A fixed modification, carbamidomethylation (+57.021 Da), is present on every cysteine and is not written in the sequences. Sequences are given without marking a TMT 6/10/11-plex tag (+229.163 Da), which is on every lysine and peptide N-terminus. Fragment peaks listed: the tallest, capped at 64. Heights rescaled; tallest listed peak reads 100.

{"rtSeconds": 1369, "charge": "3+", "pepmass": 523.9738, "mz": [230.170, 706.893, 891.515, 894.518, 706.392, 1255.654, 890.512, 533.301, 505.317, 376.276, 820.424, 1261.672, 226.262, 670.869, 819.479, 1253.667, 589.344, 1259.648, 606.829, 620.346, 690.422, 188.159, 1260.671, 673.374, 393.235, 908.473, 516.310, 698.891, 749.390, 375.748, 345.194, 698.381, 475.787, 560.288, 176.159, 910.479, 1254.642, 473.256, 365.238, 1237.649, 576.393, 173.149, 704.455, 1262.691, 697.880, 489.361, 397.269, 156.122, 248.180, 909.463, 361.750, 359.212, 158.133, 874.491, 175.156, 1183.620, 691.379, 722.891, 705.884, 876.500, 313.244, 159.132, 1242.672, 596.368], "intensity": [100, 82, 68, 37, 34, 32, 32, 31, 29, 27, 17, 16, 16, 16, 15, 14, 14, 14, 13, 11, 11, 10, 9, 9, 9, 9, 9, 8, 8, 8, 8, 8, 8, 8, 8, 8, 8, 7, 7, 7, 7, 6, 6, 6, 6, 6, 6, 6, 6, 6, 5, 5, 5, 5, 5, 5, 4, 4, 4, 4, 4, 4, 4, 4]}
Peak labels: y1+ +K (376.276), y2+ +E (505.317), y3+ +D (620.346), y4+ +E (749.390), y5+ +A (820.424), y6++ +K (589.344), b1+ +Y (393.235), b2++ +K (375.748), b4++ +AE (475.787), b5++ +D (533.301), a1+ (365.238), tag ion (230.170)
Top hit: YKAEDEK - very strong
Formula: C62[13C]12H119N12[15N]3O21; Calculated monoisotopic mass: 1568.9019 Da; Matched intensity: 30%; Bond coverage: 6 of 6; Protein: Heat shock cognate 71 kDa protein (HSPA8, P11142); Position in protein: 525-531; Protein's organism: Homo sapiens; Observed mass: 1568.900 Da

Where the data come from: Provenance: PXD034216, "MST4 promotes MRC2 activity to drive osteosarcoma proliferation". The biological material was derived from Homo sapiens. Recorded for this sample: strain: SaOS-2; material: osteosarcoma cells; tmt mix: MST4 overexpression and empty vector control, three replicates each. The proteins underwent trypsin digestion. Setup: Orbitrap Fusion, HCD.